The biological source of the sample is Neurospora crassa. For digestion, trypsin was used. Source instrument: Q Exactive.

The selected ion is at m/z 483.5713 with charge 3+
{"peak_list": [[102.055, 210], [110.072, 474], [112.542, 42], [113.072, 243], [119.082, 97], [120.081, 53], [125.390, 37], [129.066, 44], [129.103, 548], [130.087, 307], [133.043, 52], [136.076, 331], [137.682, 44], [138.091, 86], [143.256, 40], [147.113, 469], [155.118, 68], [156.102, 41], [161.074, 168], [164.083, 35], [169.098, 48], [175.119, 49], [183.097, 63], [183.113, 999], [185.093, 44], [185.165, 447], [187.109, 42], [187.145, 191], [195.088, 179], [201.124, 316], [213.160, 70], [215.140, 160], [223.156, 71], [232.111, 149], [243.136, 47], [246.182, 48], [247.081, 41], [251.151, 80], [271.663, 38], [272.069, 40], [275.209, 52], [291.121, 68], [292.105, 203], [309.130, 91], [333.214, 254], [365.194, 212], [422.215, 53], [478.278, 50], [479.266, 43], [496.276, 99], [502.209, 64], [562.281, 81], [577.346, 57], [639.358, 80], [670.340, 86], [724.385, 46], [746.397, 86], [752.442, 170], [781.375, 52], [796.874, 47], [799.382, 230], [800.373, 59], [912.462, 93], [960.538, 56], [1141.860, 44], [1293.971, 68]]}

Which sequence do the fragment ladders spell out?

Converting the precursor at m/z 483.5713 (3+) to neutral mass gives 1447.692 Da.

y ladder (C-terminus first), start = water + proton (19.018):
y1 147.113: +128.095 = K
y2 246.182: +99.069 = V
y3 333.214: +87.032 = S
y4 496.276: +163.062 = Y
y6 670.340: +174.064 = possibly S + S
y7 799.382: +129.042 = E
y8 912.462: +113.080 = L/I
From the end of the y ladder to the whole peptide (MH+): 536.24 = a gap that this step does not resolve

From these steps alone: {536.24}LE{174.064}YSVK. Read L as L or I.

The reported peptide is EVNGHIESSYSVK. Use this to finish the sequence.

EVNGH accounts for the 536.24 gap (calc. 536.234).
SS accounts for the 174.064 gap (calc. 174.064).
The whole peptide comes to 1447.694 Da, against 1447.692 measured.

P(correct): 0.99
Fragment matches: a1 (102.055), H immonium (110.072), y1-H2O (129.103), y1-NH3 (130.087), Y immonium (136.076), y1 (147.113), a2 (201.124), y2 (246.182), NGH internal (309.130), y3 (333.214), NGHI internal (422.215), y4 (496.276), y6 (670.340), y7-H2O (781.375), y7 (799.382), y8 (912.462)